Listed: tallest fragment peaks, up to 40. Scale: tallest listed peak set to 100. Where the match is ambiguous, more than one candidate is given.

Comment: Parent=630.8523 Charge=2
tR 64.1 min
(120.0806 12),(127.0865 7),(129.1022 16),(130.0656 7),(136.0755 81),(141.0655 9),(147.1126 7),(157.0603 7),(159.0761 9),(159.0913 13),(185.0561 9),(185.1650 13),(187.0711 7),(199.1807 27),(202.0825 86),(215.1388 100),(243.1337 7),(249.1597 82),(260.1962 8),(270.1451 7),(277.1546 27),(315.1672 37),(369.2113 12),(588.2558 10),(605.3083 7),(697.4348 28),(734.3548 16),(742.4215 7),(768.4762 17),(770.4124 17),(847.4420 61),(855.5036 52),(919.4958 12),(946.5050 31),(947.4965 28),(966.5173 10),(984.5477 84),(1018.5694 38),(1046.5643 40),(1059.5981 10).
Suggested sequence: YLESAGARVVPV
P(correct): 0.99
Modifications: none
Theoretical neutral mass: 1259.6874 Da
Mass error: +2.1 ppm
Explained intensity: 58%
Bonds covered: 6 of 11
Source protein: Gamma-glutamyl hydrolase (GGH, Q92820)
Position in protein: 63-74
Observed mass: 1259.690 Da
Specificity: one end was not made by the enzyme
Order taken from the database: Y1-L2, G6-V9, P11-V12
Marked peaks: imm Y (136.0755); int SA-H2O (141.0655); int SA (159.0761); y2 (215.1388); int LE (243.1337); a2 (249.1597); b2 (277.1546); y7 (697.4348); y8 (768.4762); y9 (855.5036); a9 (919.4958); b9 (947.4965); y10 (984.5477); a10 (1018.5694); b10 (1046.5643)

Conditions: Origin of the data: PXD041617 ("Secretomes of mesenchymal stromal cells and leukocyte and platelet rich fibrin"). The sample material stems from Homo sapiens. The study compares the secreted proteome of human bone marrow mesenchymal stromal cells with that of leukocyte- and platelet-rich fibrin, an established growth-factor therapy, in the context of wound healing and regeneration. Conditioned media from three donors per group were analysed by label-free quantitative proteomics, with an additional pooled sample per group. The sample: material: L-PRF conditioned medium; extract: conditioned medium, 3 kDa ultrafiltration. Cleavage enzyme: trypsin. Instrument: LTQ Orbitrap Elite; fragmentation: HCD.